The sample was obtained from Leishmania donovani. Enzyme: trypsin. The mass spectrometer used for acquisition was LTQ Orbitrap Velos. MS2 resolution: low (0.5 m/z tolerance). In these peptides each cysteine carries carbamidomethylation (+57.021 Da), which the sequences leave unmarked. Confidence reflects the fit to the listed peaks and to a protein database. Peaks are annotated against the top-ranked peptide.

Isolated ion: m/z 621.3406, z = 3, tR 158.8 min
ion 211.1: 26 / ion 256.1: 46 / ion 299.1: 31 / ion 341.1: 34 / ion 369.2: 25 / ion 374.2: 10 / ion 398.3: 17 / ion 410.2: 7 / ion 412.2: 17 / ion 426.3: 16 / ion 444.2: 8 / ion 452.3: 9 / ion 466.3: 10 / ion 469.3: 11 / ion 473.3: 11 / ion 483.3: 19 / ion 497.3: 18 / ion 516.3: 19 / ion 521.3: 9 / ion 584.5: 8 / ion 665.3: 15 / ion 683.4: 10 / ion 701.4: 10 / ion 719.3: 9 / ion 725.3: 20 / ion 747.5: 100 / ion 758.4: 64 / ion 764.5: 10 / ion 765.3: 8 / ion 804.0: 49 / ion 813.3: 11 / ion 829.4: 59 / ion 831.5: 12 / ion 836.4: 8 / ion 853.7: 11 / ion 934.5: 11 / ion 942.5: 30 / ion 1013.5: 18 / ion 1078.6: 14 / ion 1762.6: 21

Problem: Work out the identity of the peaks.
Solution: {"b3": 256.1, "y9+++ or a4": 341.1, "b4": 369.2, "b10-H2O++": 412.2, "b5": 426.3, "a6": 469.3, "b6": 497.3, "y5": 665.3, "y13++": 683.4, "y14++": 719.3, "y15++": 747.5, "y6": 764.5, "y16++": 804.0, "y17++": 853.7, "y8": 934.5, "y10": 1078.6}

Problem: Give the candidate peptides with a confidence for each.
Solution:
#1 VGVIGAGVMGSGIVHYFAK | near certain, 99%

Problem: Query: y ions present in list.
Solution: y5, y6, y8, y10, y13, y14, y15, y16 and y17.

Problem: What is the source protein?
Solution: 3-hydroxyacyl-CoA dehydrogenase, NAD binding domain family protein (CGC21_32090, A0A3Q8IH31), residues 310 to 328 (shared; other genes: 1).

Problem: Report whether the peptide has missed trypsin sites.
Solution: There are none.